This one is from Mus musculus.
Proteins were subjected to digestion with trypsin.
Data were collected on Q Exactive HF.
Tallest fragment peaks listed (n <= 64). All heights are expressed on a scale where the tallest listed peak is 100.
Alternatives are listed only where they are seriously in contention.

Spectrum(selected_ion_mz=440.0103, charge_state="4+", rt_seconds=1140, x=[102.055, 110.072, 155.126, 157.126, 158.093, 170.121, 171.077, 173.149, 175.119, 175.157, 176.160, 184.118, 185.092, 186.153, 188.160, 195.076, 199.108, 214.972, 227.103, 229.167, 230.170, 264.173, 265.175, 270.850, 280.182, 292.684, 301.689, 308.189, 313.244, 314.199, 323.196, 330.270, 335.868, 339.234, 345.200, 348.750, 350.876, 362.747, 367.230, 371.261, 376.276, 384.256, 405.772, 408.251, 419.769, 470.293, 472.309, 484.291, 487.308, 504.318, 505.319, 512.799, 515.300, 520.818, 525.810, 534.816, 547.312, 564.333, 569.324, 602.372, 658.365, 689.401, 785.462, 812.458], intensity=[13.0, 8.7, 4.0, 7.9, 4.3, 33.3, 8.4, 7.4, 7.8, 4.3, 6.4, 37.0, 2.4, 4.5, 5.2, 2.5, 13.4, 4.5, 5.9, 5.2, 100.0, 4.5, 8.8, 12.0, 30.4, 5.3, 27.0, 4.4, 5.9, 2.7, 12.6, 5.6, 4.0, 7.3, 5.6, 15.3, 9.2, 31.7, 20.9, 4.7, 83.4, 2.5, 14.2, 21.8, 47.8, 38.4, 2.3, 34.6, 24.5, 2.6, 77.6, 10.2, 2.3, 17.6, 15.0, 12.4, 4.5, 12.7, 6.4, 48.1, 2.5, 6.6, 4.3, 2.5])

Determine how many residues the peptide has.
The peptide is 9 residues long.

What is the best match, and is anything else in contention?
(+229.16)-HK(+229.16)NETSPEK(+229.16), very strong, 99%

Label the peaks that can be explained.
y1 (376.276); y2 (505.319); y3 (602.372); y3++ (301.689); y4 (689.401); b1 (367.230); b1++ (184.118); b2++ (362.747); b3++ (419.769); b3+++ (280.182); b4++ (484.291); b4+++ (323.196); b5++ (534.816); y2-H2O (487.308); y3-H2O++ (292.684); b5-H2O++ (525.810); b6-H2O++ (569.324); a1 (339.234); internal-SP (185.092); internal-PE-CO (199.108); internal-PE (227.103); internal-K(+229.16)N (472.309); imm E (102.055); imm H (110.072); cleaved tag (230.170)